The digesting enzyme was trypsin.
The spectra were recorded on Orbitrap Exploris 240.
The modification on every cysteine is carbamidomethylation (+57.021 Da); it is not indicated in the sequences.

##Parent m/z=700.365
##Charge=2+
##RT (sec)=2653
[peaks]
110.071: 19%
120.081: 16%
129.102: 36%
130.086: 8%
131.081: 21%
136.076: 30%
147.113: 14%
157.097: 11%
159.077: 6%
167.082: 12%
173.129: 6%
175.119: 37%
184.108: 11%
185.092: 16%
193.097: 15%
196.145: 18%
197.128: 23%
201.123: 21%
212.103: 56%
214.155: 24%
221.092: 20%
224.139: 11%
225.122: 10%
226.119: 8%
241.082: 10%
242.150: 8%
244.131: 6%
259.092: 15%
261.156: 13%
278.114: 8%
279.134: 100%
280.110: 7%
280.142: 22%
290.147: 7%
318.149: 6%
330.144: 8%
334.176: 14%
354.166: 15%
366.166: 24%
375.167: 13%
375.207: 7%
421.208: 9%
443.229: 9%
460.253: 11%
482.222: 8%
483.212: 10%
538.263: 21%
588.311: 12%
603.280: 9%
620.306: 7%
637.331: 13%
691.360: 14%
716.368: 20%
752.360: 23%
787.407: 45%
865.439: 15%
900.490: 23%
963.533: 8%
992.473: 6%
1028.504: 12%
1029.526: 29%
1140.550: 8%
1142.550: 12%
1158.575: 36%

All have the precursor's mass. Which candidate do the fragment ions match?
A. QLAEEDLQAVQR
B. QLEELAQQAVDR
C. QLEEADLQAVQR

(B)
How many b and y ions does each candidate match? 3 for A, 10 for B and 5 for C.

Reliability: 99%
Matched peaks: 175.119 is y1+ | 214.155 is a2+ | 224.139 is b2-H2O+ | 225.122 is b2-NH3+ | 242.150 is b2+ | 290.147 is y2+ | 354.166 is b3-NH3+ | 443.229 is y4-NH3+ | 460.253 is y4+ | 482.222 is b4-H2O+ | 483.212 is b4-NH3+ | 588.311 is y5+ | 691.360 is prec-H2O++ | 716.368 is y6+ | 787.407 is y7+ | 900.490 is y8+ | 1029.526 is y9+ | 1158.575 is y10+